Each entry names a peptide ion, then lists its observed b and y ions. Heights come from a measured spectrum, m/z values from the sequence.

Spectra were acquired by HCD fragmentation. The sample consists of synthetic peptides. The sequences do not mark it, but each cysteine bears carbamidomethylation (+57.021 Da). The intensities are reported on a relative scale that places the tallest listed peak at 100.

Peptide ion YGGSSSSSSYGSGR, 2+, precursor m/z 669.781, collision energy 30
221.0921|48 (b2)
232.1404|9 (y2)
278.1135|39 (b3)
319.1725|11 (y3)
365.1456|19 (b4)
376.1939|46 (y4)
539.2573|19 (y5)
588.2498|10 (y13^2)
626.2892|49 (y6)
713.3213|62 (y7)
800.3533|100 (y8)
887.3854|95 (y9)
974.4174|86 (y10)
1061.4495|26 (y11)
1118.4708|36 (y12)
1175.4923|49 (y13)

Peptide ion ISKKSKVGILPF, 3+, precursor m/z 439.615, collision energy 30
166.0863|8 (y1)
201.1234|7 (b2)
263.1390|100 (y2)
329.2183|1 (b3)
376.2231|3 (y3)
386.2580|3 (b7^2)
414.7687|8 (b8^2)
457.3133|28 (b4)
471.3108|49 (b9^2)
527.8528|70 (b10^2)
544.3453|2 (b5)
576.3792|4 (b11^2)
602.3766|1 (y11^2)
672.4403|2 (b6)
771.5087|3 (b7)
828.5302|6 (b8)
941.6143|18 (b9)

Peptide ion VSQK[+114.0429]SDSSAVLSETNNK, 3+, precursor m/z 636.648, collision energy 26
147.1128|3 (y1)
187.1077|4 (b2)
261.1557|4 (y2)
315.1663|1 (b3)
346.6641|1 (y6^2)
375.1987|4 (y3)
403.2061|11 (y7^2)
452.7404|4 (y8^2)
467.2173|3 (b8^2)
476.2463|16 (y4)
502.7358|24 (b9^2)
552.2700|14 (b10^2)
557.3042|4 (b4)
605.2889|19 (y5)
608.8120|5 (b11^2)
644.3362|2 (b5)
652.3281|3 (b12^2)
692.3210|100 (y6)
759.3632|4 (b6)
797.3893|5 (y14^2)
805.4050|79 (y7)
846.3952|3 (b7)
861.4186|4 (y15^2)
904.4734|23 (y8)
904.9347|6 (y16^2)
933.4272|5 (b8)
975.5106|5 (y9)
1004.4644|46 (b9)
1062.5426|2 (y10)
1103.5327|28 (b10)
1216.6168|2 (b11)